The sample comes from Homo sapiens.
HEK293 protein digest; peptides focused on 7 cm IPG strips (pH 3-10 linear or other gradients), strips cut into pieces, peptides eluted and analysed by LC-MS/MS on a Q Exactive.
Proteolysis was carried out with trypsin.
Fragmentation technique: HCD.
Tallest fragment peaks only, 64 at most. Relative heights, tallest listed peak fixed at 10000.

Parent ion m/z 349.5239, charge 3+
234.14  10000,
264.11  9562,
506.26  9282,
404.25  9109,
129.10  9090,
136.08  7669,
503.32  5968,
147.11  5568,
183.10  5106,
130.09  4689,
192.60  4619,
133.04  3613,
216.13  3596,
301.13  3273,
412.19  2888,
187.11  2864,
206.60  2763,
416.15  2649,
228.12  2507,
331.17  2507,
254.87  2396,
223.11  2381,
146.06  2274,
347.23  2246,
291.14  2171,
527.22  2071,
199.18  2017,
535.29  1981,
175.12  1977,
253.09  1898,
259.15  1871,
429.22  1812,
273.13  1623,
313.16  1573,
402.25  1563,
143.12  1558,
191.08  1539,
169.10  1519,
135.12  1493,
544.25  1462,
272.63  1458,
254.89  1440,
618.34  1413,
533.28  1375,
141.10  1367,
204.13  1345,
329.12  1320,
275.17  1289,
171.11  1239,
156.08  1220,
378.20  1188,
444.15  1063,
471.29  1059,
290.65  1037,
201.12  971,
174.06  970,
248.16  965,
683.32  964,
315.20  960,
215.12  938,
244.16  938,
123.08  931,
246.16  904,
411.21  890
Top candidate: KYHN[Deamidated]VGLSK
Match confidence: 0.99
Mods: deamidation on N4 | Elemental formula: C47H75N13O14 | Calculated monoisotopic mass: 1045.5556 Da | Error: -5.5 ppm | Cleavages seen: 7 of 8 | Species: Homo sapiens | Observed mass: 1045.550 Da | Order taken from the database: K1-Y2
Interpreted peaks: 129.10 [y1-H2O], 130.09 [y1-NH3], 136.08 [Y immonium], 143.12 [int GL-CO], 147.11 [y1], 171.11 [int GL], 206.60 [b3-NH3++], 215.12 [b3++], 216.13 [y2-H2O], 234.14 [y2], 253.09 [int HN[Deamidated]], 264.11 [b4-NH3++], 272.63 [b4++], 273.13 [int YH-CO], 301.13 [int YH], 313.16 [b5-H2O++], 347.23 [y3], 378.20 [y7++], 404.25 [y4], 411.21 [b3-H2O], 412.19 [b3-NH3], 416.15 [int YHN[Deamidated]], 429.22 [b3], 503.32 [y5], 527.22 [b4-NH3], 544.25 [b4], 618.34 [y6], 683.32 [b6-NH3]